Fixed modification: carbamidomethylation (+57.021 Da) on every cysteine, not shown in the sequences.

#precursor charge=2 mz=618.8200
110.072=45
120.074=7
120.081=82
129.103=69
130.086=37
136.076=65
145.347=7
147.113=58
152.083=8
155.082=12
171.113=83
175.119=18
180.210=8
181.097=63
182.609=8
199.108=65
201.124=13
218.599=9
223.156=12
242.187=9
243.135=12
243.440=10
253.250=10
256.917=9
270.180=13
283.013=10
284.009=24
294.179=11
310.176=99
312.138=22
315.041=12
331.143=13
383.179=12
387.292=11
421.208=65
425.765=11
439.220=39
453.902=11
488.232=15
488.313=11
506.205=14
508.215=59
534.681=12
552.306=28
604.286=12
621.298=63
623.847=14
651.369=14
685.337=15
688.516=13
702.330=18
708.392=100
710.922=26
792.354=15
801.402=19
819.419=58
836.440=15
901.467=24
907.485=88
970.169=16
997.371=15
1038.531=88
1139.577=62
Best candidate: PTMAQGVIEYK (0.50); alternatively PTMAQGVLEYK (0.50)
These differ only by I and L, which have the same mass.
Neutral mass: 1235.625 Da
Peak assignments, assuming the first:
708.392	y6
310.176	y2
1038.531	y9
907.485	y8
171.113	a2
129.103	y1-H2O
199.108	b2
421.208	y3-H2O
136.076	imm. Y
181.097	b2-H2O
1139.577	y10
147.113	y1
819.419	y7-NH3
439.220	y3
130.086	y1-NH3
552.306	y4
312.138	b3-H2O
685.337	b7
651.369	y5
331.143	int(MAQ)
270.180	int(GVI)
383.179	b4-H2O
243.135	int(IE)

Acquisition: Sample: Homo sapiens. The experiment used HCD for fragmentation.